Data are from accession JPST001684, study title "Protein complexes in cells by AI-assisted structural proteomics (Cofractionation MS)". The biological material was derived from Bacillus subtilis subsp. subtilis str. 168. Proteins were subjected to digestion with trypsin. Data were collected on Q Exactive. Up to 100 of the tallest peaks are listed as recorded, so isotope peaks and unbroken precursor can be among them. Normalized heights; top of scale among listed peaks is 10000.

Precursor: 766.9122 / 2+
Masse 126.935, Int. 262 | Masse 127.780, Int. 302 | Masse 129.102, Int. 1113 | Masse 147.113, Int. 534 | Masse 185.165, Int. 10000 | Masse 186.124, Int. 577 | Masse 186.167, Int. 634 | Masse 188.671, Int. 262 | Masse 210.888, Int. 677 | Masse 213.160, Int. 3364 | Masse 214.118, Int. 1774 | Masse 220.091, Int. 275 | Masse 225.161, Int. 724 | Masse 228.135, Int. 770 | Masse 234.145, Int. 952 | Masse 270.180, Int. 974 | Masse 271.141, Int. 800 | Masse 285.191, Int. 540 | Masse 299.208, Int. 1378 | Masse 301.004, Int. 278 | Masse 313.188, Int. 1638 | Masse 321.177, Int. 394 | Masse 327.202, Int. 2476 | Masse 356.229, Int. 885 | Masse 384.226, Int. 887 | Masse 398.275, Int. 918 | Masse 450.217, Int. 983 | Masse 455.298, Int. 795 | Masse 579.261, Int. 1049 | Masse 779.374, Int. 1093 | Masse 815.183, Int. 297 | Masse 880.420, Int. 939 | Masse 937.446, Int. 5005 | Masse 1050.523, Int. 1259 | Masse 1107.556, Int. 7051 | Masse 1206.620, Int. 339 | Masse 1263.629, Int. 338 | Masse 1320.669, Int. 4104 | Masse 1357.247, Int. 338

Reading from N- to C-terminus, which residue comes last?
Lysine, symbol K.

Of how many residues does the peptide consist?
Number of residues: 16.

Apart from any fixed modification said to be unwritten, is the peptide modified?
Nope.

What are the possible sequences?
VIGGVGLGTSLEESSK
Reliability: near certain, 99%

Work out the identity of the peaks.
a2	185.165
y11	1107.556
y9	937.446
y14	1320.669
b2	213.160
b4	327.202
GGV internal	214.118
a4	299.208
y10	1050.523
y1-H2O	129.102
y7	779.374
y5	579.261
y4	450.217
b3	270.180
y2	234.145
y8	880.420
GGVG internal	271.141
IGG internal	228.135
a2 iso1	186.167
y1	147.113
y3	321.177
y12	1206.620
y13	1263.629

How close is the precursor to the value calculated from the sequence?
Against the calculated m/z of 766.9120, the error is +0.3 ppm.

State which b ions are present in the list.
b2, b3 and b4.

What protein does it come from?
Putative sensory transducer protein YfmS (yfmS, O06477), residues 105 to 120.

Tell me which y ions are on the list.
y1, y2, y3, y4, y5, y7, y8, y9, y10, y11, y12, y13 and y14.